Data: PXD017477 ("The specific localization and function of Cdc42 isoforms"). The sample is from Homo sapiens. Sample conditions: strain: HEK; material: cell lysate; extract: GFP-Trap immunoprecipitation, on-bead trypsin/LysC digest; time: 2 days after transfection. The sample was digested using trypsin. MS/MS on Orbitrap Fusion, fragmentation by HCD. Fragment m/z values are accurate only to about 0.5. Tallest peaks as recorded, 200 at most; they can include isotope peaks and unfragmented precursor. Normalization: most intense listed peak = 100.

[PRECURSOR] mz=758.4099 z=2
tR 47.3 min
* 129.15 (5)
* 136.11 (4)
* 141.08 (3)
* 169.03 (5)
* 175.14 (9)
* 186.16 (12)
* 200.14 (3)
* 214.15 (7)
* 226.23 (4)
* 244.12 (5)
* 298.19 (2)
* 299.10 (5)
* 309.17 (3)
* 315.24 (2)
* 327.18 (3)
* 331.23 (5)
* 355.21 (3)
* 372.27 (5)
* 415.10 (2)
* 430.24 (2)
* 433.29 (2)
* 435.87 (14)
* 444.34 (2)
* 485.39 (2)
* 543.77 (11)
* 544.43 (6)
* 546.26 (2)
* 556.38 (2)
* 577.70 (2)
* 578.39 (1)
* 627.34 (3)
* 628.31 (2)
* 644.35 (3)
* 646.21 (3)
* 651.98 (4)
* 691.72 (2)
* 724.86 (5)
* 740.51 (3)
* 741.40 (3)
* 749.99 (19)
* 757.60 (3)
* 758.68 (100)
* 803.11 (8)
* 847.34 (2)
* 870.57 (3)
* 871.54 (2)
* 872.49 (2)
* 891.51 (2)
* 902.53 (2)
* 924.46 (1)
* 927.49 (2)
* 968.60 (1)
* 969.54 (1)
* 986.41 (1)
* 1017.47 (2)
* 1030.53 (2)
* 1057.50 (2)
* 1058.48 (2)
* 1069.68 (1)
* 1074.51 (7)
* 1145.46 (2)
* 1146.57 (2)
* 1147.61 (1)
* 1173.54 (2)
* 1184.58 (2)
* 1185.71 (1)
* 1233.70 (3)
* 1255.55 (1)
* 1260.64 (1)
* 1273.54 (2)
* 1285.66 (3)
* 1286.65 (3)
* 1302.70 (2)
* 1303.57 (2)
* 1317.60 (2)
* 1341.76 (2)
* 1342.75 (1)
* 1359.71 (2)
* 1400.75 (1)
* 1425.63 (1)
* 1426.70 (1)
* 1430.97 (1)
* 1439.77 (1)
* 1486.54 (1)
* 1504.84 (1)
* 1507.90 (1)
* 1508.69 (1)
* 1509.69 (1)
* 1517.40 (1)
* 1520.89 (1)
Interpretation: NVTDTDILALERR, very strong
Mods: none | Molecular formula: C63H110N20O23 | Precursor mass error: -0.0 ppm | Bonds covered: 7 of 12 | From protein: Golgi pH regulator A (GPR89A, B7ZAQ6) | Location: 180-192 | Measured neutral mass: 1514.805 Da
Ions assigned: y(1) = 175.14, a(2) = 186.16, b(2) = 214.15, b(3)-NH3 = 298.19, b(3) = 315.24, y(2) = 331.23, b(4) = 430.24, y(7)++ = 435.87, y(9)++ = 543.77, y(4)-NH3 = 556.38, y(5)-NH3 = 627.34, y(5) = 644.35, b(6) = 646.21, y(11)++ = 651.98, y(6)-NH3 = 740.51, y(7) = 870.57, y(7) iso1 = 871.54, y(8)-NH3 = 968.60, y(9)-NH3 = 1069.68, y(10)-NH3 = 1184.58, y(11)-NH3 = 1285.66, y(11)-NH3 iso1 = 1286.65, y(11) = 1302.70, y(11) iso1 = 1303.57, b(12) = 1341.76, b(12) iso1 = 1342.75